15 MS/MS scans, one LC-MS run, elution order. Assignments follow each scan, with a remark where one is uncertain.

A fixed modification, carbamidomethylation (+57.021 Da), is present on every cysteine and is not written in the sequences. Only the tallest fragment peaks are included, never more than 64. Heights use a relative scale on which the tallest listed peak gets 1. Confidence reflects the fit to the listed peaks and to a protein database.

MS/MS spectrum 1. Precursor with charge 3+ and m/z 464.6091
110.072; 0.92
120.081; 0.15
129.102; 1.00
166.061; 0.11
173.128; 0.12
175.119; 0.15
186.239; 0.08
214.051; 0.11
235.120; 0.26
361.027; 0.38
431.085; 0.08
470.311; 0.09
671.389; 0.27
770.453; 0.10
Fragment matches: 110.07 immonium H, 175.12 y1, 470.31 y4, 671.39 y6, 770.45 y7
Proposed peptide: KTVVGHVSNPVVR - 90%
Calculated monoisotopic mass: 1390.8045 Da | Observed mass: 1390.805 Da

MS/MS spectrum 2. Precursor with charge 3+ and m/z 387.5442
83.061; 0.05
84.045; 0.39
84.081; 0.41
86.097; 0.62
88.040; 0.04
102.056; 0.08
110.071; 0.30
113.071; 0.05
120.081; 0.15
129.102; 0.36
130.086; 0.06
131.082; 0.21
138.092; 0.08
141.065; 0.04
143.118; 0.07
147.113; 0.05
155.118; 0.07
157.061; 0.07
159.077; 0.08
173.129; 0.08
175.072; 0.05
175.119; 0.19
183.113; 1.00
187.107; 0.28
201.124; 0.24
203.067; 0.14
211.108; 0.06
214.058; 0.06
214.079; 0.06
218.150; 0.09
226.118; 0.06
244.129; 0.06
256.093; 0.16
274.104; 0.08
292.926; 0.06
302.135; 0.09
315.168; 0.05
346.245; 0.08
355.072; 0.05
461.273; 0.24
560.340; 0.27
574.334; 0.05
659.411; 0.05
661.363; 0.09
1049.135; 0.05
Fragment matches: 84.05 immonium E-H2O, 84.08 immonium K-NH3, 88.04 immonium D, 102.06 a1, 129.10 y1-H2O, 130.09 y1-NH3, 147.11 y1, 201.12 a2, 211.11 b2-H2O, 218.15 y2, 346.25 y3, 461.27 y4, 560.34 y5, 659.41 y6
Proposed peptide: EVASDVVDKAK - 99%
Calculated monoisotopic mass: 1159.6085 Da | Observed mass: 1159.611 Da

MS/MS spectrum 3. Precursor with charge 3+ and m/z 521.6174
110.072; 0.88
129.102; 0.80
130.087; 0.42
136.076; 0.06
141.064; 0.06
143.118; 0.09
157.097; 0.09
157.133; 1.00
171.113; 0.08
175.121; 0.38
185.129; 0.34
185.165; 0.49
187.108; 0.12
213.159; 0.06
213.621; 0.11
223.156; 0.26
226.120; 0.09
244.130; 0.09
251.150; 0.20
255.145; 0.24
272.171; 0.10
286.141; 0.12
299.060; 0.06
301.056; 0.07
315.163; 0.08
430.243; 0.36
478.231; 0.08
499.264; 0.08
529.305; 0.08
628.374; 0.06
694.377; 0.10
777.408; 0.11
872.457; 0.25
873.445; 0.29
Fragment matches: 110.07 immonium H, 175.12 y1, 223.16 a2, 251.15 b2, 255.15 y2-NH3, 272.17 y2, 286.14 ADV internal, 430.24 y4, 499.26 LRND internal, 529.31 y5, 628.37 y6
Proposed peptide: HLLRNDADVVSAPR - 90%
Calculated monoisotopic mass: 1561.8325 Da | Observed mass: 1561.830 Da

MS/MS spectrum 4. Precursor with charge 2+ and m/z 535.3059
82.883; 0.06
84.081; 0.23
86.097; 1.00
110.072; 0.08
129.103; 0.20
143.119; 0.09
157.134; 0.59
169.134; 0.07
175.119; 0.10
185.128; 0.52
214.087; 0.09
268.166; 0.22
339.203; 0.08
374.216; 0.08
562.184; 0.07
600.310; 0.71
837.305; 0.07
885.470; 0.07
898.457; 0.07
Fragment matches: 86.10 immonium L/I, 157.13 a2, 175.12 y1, 185.13 b2, 339.20 b4-H2O, 374.22 y3, 600.31 y5, 885.47 y8
Proposed peptide: ALATLPEAQR - 90%
Calculated monoisotopic mass: 1068.5928 Da | Observed mass: 1068.597 Da

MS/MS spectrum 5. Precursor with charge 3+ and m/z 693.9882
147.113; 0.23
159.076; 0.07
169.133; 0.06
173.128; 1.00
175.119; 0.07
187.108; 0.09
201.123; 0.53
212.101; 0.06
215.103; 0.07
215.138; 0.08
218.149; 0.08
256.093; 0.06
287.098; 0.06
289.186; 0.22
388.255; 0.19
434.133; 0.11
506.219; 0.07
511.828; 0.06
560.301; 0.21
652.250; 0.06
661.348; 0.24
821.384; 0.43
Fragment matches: 147.11 y1, 159.08 AS internal, 173.13 a2, 187.11 DV-CO internal, 201.12 b2, 215.10 DV internal, 218.15 y2, 287.10 NGD internal, 289.19 y3, 388.26 y4, 434.13 CTGD internal, 560.30 y6, 661.35 y7, 821.38 y8
Proposed peptide: TVIENGDASASDVCTGDVAAK - 90%
Calculated monoisotopic mass: 2078.9426 Da | Observed mass: 2078.943 Da

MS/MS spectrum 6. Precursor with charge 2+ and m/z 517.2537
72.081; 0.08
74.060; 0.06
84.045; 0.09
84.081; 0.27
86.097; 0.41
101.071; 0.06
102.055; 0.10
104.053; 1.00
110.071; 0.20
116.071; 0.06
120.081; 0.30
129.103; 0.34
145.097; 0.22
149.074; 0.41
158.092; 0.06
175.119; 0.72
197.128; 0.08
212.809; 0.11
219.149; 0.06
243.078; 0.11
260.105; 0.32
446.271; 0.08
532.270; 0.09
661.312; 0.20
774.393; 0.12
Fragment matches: 84.05 immonium E-H2O, 86.10 immonium L/I, 101.07 immonium Q, 102.06 immonium E, 104.05 immonium M, 158.09 y1-NH3, 175.12 y1, 243.08 b2-NH3, 260.11 b2, 532.27 y4, 661.31 y5, 774.39 y6
Proposed peptide: MQIEELDR - 99%
Calculated monoisotopic mass: 1032.4910 Da | Observed mass: 1032.493 Da

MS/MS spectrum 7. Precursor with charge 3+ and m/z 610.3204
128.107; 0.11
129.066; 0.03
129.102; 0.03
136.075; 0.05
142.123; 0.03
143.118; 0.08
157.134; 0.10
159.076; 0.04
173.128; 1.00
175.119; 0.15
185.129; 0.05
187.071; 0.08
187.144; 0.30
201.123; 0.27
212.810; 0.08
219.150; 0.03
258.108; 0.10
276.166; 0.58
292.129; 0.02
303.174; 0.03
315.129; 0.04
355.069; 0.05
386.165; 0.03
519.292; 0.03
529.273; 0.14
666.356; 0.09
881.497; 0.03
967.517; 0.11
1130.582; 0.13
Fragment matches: 129.07 AG internal, 136.08 immonium Y, 157.13 IA-CO internal, 159.08 GE-CO internal, 173.13 a2, 175.12 y1, 185.13 IA internal, 187.07 GE internal, 201.12 b2, 258.11 EQ internal, 276.17 y2, 292.13 QY internal, 315.13 GEQ internal, 386.17 AGEQ internal, 519.29 y4, 666.36 y5, 967.52 y8, 1130.58 y9
Proposed peptide: SIIAGEQYSTIFKDTR - 90%
Calculated monoisotopic mass: 1827.9367 Da | Observed mass: 1827.939 Da

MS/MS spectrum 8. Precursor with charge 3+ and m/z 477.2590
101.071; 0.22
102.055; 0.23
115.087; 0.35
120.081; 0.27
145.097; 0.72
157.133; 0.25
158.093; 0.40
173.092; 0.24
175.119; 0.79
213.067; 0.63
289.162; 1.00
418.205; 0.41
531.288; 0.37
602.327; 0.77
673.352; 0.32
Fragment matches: 101.07 immonium Q, 102.06 immonium E, 145.10 a2, 158.09 y1-NH3, 173.09 b2, 175.12 y1, 289.16 y3, 418.21 y4, 531.29 y5, 602.33 y6
Proposed peptide: TALETQLAALEGGR - 99%
Calculated monoisotopic mass: 1428.7573 Da | Observed mass: 1428.755 Da

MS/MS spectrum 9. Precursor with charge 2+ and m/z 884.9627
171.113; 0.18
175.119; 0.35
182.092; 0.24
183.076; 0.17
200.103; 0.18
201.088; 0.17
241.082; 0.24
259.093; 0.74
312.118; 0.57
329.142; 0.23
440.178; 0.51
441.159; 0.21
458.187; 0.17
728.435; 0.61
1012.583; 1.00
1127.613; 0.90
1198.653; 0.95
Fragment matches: 171.11 GI internal, 175.12 y1, 182.09 b2-H2O, 183.08 b2-NH3, 200.10 b2, 201.09 AE internal, 241.08 EE-H2O internal, 259.09 EE internal, 312.12 b3-NH3, 329.14 b3, 440.18 b4-H2O, 441.16 b4-NH3, 458.19 b4, 728.44 y8, 1012.58 y12, 1127.61 y13, 1198.65 y14
Proposed peptide: QAEEIADGGGIGAGLAALR - 90%
Calculated monoisotopic mass: 1767.9115 Da | Observed mass: 1767.911 Da

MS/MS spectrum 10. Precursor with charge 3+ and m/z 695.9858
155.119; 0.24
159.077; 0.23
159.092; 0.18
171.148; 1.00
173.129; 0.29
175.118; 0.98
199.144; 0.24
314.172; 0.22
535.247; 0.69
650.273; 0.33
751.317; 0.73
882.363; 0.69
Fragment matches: 159.08 b2, 171.15 VV-CO internal, 175.12 y1, 199.14 VV internal, 314.17 DVV internal, 535.25 y5, 650.27 y6, 751.32 y7, 882.36 y8
Proposed peptide: GTFADANTIDVVMTDGSSER - 90%
Calculated monoisotopic mass: 2084.9321 Da | Observed mass: 2084.936 Da

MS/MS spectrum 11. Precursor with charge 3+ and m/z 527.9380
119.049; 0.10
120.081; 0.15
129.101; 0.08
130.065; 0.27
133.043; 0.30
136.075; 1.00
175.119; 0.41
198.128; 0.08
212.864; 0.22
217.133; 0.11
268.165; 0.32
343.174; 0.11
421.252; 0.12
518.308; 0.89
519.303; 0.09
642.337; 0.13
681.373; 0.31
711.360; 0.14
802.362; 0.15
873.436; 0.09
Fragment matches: 120.08 immonium F, 133.04 immonium C(cam), 136.08 immonium Y, 175.12 y1, 343.17 b3, 421.25 y3, 518.31 y4, 642.34 b5, 681.37 y5, 802.36 b6
Proposed peptide: ARDWLCVYPFVR - 99%
Calculated monoisotopic mass: 1580.7922 Da | Observed mass: 1580.792 Da

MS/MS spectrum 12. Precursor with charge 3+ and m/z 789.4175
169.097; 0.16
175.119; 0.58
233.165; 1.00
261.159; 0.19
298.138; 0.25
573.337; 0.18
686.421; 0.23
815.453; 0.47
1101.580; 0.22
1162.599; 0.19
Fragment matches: 175.12 y1, 233.17 a2, 261.16 b2, 298.14 PEA internal, 573.34 y5, 686.42 y6, 815.45 y7, 1101.58 y10
Proposed peptide: LFPEATEHAAVVNTAELVEAVR - 90%
Calculated monoisotopic mass: 2365.2278 Da | Observed mass: 2365.231 Da

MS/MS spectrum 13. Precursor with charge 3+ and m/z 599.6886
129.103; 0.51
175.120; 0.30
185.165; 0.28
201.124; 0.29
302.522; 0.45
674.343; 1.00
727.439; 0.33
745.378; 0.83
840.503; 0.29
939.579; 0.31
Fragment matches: 129.10 y1-H2O, 201.12 SL internal, 674.34 y7, 727.44 b7, 745.38 y8, 840.50 b8, 939.58 b9
Proposed peptide: KVSLADLIVLAGNAGVEK - 90%
Calculated monoisotopic mass: 1796.0407 Da | Observed mass: 1796.044 Da

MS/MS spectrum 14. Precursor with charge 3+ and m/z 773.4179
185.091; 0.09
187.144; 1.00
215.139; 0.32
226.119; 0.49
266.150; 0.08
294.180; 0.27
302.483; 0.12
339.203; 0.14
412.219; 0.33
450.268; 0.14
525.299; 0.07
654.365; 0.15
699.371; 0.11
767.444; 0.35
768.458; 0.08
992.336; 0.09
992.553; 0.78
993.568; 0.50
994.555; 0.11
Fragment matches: 185.09 PS internal, 187.14 a2, 215.14 b2, 226.12 PQ internal, 294.18 y2, 339.20 IPQ internal, 412.22 PSVQ internal, 450.27 y4, 525.30 PSVQL internal, 654.37 y6, 767.44 y7, 992.55 y9
Proposed peptide: TIPSVQLNDGTSIPQLGFGVFK - 90%
Calculated monoisotopic mass: 2317.2318 Da | Observed mass: 2317.232 Da

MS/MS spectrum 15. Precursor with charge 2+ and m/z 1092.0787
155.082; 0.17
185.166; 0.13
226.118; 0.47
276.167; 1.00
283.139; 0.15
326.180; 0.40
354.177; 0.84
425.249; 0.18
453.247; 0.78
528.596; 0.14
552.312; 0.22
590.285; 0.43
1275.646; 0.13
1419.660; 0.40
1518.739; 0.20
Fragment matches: 155.08 PG internal, 185.17 a2, 226.12 PGA internal, 276.17 y2, 283.14 PGAG internal, 354.18 PGAGA internal, 590.29 y6, 1275.65 y12, 1419.66 y14, 1518.74 y15
Proposed peptide: VIPGAGAVVGSALSIWDAAGDTR - 60%
Observed mass: 2182.143 Da

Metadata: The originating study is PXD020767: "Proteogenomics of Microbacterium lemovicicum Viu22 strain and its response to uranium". Sample from Microbacterium sp. LEw-1055. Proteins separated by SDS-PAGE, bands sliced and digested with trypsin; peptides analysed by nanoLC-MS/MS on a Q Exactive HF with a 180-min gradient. Recorded for this sample: strain: Viu22. Digestion: trypsin. Instrument: Q Exactive HF.